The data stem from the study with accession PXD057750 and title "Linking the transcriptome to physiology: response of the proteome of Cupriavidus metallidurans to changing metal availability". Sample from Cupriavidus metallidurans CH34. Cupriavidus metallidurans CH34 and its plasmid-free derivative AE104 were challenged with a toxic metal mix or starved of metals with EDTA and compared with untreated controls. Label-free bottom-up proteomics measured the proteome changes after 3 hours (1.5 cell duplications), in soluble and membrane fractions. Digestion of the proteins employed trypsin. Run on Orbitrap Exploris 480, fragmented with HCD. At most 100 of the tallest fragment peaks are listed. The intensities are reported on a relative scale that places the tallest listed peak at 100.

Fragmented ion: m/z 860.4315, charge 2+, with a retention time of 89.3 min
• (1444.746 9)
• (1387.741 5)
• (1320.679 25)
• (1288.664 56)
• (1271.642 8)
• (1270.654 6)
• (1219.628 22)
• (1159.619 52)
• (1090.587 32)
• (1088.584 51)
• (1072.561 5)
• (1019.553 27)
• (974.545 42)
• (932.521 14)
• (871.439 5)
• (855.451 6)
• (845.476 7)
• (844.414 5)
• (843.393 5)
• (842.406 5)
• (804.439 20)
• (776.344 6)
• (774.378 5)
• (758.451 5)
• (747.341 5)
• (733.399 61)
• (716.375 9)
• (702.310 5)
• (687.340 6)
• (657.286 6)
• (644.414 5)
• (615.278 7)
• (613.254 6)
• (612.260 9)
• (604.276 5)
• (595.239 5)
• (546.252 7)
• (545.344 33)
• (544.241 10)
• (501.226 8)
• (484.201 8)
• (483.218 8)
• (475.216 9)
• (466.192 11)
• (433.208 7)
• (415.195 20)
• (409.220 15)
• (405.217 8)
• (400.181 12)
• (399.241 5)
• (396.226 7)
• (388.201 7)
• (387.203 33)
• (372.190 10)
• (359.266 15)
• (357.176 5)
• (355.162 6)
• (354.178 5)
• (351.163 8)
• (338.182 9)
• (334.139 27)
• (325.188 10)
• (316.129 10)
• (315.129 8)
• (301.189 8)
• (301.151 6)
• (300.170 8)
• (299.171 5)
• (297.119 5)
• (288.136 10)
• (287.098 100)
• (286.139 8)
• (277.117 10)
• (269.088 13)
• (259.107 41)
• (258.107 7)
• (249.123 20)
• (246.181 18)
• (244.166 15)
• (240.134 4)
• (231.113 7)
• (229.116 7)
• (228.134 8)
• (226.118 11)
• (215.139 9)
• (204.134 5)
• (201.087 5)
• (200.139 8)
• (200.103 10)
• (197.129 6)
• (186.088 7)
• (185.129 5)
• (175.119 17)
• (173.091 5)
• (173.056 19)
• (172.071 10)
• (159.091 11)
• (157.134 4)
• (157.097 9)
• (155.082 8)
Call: DGNLTEASSSNVWLVK, confident, 99%
Molecular formula: C74H118N20O27; Monoisotopic mass: 1718.8475 Da; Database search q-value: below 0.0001; Neutral mass: 1718.848 Da; Stretches of unproven order: D1-G2, V15-K16
Fragment assignments: imm. W = 159.091; b2 = 173.056; y2 = 246.181; a3 = 259.107; b3-18 = 269.088; b3 = 287.098; int SNV = 301.151; y3 = 359.266; a4 = 372.190; int VWL = 399.241; b4 = 400.181; b5-18 = 483.218; b5-17 = 484.201; b5 = 501.226; y4 = 545.344; b6-18 = 612.260; b6-17 = 613.254; y5 = 644.414; y6 = 758.451; y8 = 932.521; y9 = 1019.553; y10 = 1090.587; y11 = 1219.628; y12 = 1320.679